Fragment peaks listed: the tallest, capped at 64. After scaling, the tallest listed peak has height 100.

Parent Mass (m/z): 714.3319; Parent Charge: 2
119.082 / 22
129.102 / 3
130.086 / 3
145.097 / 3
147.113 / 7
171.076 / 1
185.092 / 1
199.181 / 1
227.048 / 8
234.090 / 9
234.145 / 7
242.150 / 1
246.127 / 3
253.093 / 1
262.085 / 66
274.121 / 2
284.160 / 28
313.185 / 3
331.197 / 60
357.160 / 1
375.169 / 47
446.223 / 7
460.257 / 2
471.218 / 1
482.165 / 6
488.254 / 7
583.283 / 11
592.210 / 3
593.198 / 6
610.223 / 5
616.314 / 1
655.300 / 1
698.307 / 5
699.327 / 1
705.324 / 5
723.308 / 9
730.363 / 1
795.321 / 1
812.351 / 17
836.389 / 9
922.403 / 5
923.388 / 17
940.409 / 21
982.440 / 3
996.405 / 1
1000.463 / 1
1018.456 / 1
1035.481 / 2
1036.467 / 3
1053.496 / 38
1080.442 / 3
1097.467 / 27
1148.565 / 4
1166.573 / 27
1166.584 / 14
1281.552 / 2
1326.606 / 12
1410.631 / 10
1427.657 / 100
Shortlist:
1) TC(cam)LLQNDHDPSK, 0.99
Mods: carbamidomethylation on C2
Molecular formula: C58H94N18O22S
Precursor error: -1.3 ppm
Cleavages seen: 11 of 11
Observed mass: 1426.649 Da
Residues whose order the peaks leave open: none
Fragment assignments: y1 = 147.11, y2 = 234.15, y3 = 331.20, y4 = 446.22, y5 = 583.28, y6 = 698.31, y7 = 812.35, y8 = 940.41, y9 = 1053.50, y10 = 1166.58, y11 = 1326.61, b2 = 262.09, b3 = 375.17, b4 = 488.25, b5 = 616.31, b8 = 982.44, b9 = 1097.47, b11 = 1281.55, y1-18 = 129.10, y1-17 = 130.09, y3-18 = 313.19, y7-17 = 795.32, y8-18 = 922.40, y8-17 = 923.39, y9-18 = 1035.48, y9-17 = 1036.47, y10-18 = 1148.57, y11-17^2+ = 655.30, b3-18 = 357.16, b9-17 = 1080.44, a2 = 234.09, a4 = 460.26, precursor-18^2+ = 705.32, precursor = 1427.66, internal PS = 185.09, internal LQ = 242.15, internal C(cam)L-28 = 246.13, internal DH = 253.09, internal C(cam)L = 274.12, internal LQND = 471.22, internal NDHD = 482.17

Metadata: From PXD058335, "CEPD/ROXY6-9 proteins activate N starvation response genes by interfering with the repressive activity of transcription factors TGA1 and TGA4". Sample species: Arabidopsis thaliana. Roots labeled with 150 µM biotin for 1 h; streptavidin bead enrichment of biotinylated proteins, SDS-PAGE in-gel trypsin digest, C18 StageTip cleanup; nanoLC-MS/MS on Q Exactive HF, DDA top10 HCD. Experimental condition: strain: Col-0; material: root; treatment: biotin 150 µM, 1 h; extract: streptavidin pull-down of biotinylated proteins. Proteolysis: trypsin. Analysis was carried out on Q Exactive HF. Processing: isotope clusters collapsed and converted to charge 1; other peaks left as measured.